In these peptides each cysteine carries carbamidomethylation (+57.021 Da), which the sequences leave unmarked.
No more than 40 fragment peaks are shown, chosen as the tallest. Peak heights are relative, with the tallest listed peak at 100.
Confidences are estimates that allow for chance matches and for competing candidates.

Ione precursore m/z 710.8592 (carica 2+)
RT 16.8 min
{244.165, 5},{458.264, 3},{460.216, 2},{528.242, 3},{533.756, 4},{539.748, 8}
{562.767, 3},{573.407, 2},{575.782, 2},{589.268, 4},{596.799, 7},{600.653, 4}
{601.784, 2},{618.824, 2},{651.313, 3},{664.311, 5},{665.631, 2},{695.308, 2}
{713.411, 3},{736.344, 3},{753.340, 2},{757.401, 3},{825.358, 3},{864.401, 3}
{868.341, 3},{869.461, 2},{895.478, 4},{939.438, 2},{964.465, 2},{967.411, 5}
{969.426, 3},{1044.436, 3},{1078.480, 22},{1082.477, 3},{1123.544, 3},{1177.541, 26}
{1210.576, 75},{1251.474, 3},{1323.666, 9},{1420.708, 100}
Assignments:
  244.17 y(2) +PK
  458.26 y(4) +DV
  757.40 y(7) +AEV
  533.76 y(10)++ +GDH
  1123.54 y(11) +G
  1210.58 y(12) +S
  1323.67 y(13) +I
  664.31 b(7)
  864.40 b(9) +AE
  1078.48 b(11) +VD
  539.75 b(11)++
  1177.54 b(12) +V
  589.27 b(12)++
  1420.71 p
Proposed sequence: PISGGDHAEVDVPK
Confidence: 0.99
Other possibilities: none in contention
Monoisotopic mass: 1419.6994 Da; Error: +3.1 ppm; Share of listed intensity explained: 78%; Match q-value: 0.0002; Specificity: one end was not made by the enzyme; Stretches of unproven order: G5-H7, A8-E9, P13-K14

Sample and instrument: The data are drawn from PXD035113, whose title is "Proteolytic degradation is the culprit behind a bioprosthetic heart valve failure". In terms of species, the sample is from Homo sapiens. enzyme=trypsin. Instrument for these spectra: maXis.